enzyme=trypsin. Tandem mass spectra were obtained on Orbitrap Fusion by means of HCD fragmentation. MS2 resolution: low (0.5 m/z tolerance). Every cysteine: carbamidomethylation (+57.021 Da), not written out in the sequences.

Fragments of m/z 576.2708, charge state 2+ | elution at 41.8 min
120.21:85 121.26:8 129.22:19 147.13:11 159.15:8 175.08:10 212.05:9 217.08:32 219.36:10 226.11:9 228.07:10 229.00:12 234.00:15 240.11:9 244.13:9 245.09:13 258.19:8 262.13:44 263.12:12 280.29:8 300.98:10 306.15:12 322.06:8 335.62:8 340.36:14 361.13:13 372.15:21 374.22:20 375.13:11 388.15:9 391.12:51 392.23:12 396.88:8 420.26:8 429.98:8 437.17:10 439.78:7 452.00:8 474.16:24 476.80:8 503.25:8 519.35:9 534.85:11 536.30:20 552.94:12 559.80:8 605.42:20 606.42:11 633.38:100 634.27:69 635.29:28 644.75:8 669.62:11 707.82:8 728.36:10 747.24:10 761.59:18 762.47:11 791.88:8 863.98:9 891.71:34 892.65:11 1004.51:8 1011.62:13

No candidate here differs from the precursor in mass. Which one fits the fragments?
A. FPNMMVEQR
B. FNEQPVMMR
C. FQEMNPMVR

B, which is FNEQPVMMR. Matched b and y ions: 4 for A, 10 for B and 5 for C.

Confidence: 0.99
Explained peaks: 175.08 = y1 | 306.15 = y2 | 437.17 = y3 | 536.30 = y4 | 633.38 = y5 | 1004.51 = y8 | 262.13 = b2 | 391.12 = b3 | 420.26 = y3-17 | 244.13 = b2-18 | 245.09 = b2-17 | 374.22 = b3-17 | 519.35 = b4 or y4-17 | 392.23 = b3 M+1